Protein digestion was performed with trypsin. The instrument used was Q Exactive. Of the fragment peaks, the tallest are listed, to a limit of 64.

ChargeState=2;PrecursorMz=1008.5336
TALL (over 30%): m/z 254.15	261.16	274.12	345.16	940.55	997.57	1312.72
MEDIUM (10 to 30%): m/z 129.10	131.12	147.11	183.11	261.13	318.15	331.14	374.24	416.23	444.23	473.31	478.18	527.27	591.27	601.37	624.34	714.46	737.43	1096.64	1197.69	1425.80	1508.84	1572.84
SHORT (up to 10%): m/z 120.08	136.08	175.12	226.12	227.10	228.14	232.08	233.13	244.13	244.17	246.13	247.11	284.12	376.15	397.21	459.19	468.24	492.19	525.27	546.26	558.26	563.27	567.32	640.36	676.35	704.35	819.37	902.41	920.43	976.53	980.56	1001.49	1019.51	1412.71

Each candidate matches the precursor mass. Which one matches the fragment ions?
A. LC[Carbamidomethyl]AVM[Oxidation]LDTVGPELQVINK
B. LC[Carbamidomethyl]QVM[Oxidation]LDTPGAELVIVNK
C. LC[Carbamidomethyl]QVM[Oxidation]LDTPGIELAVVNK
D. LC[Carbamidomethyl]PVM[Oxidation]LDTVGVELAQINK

The answer is LC[Carbamidomethyl]AVM[Oxidation]LDTVGPELQVINK, option A. Match counts for b and y ions: 20 for A, 4 for B, 3 for C and 4 for D.

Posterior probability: 0.99
Annotation:
147.11 → y1
261.16 → y2
374.24 → y3
473.31 → y4
601.37 → y5
714.46 → y6
940.55 → y8
997.57 → y9
1096.64 → y10
1197.69 → y11
1312.72 → y12
1425.80 → y13
1572.84 → y14
274.12 → b2
345.16 → b3
444.23 → b4
591.27 → b5
704.35 → b6
920.43 → b8
1019.51 → b9
129.10 → y1-H2O
244.13 → y2-NH3
980.56 → y9-NH3
1508.84 → y14-CH4SO
527.27 → b5-CH4SO
902.41 → b8-H2O
1001.49 → b9-H2O
246.13 → a2
416.23 → a4
563.27 → a5
676.35 → a6
227.10 → internal PE
228.14 → internal QV
232.08 → internal C[Carbamidomethyl]A
233.13 → internal M[Oxidation]L-CO
247.11 → internal VM[Oxidation]
254.15 → internal VGP
261.13 → internal M[Oxidation]L
284.12 → internal GPE
318.15 → internal AVM[Oxidation]
331.14 → internal C[Carbamidomethyl]AV
376.15 → internal M[Oxidation]LD
397.21 → internal GPEL
478.18 → internal C[Carbamidomethyl]AVM[Oxidation]
567.32 → internal PELQV